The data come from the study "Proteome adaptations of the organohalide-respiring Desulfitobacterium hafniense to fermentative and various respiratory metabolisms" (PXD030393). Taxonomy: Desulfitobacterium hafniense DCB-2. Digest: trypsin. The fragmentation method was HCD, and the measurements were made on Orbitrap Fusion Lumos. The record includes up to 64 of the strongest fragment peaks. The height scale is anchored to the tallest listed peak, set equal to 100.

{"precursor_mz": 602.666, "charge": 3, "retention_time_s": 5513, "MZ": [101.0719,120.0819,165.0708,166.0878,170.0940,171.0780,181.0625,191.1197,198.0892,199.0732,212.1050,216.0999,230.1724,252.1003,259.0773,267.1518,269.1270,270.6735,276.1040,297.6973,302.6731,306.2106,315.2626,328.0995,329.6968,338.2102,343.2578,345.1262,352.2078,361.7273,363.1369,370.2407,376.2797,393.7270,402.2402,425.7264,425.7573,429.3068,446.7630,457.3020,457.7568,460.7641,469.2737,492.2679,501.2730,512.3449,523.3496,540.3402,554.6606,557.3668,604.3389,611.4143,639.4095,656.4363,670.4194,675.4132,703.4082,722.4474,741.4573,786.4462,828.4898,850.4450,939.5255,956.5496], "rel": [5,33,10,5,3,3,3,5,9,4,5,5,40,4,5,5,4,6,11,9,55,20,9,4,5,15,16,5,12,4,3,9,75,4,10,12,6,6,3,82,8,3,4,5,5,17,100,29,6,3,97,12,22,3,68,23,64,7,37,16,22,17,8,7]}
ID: (tmt)-INM(ox)VM(ox)QSAFFK(tmt)
Chance of being right: 99%
Elemental formula: C76[13C]8H134N16[15N]2O21S2
Stretches of unproven order: none
Ions assigned:
523.3496 → y2
604.3389 → b3
457.3020 → b2
376.2797 → y1
670.4194 → y3
703.4082 → b4
230.1724 → intact tag
741.4573 → y4
120.0819 → immonium F
540.3402 → b3-CH4SO
675.4132 → a4
828.4898 → y5
639.4095 → b4-CH4SO
850.4450 → b5
786.4462 → b5-CH4SO
343.2578 → b1
276.1040 → int(M(ox)Q)
198.0892 → int(QS-H2O)
315.2626 → a1
939.5255 → y6-NH3
956.5496 → y6
429.3068 → a2
101.0719 → immonium Q
345.1262 → int(M(ox)QS-H2O)
216.0999 → int(QS)
363.1369 → int(M(ox)QS)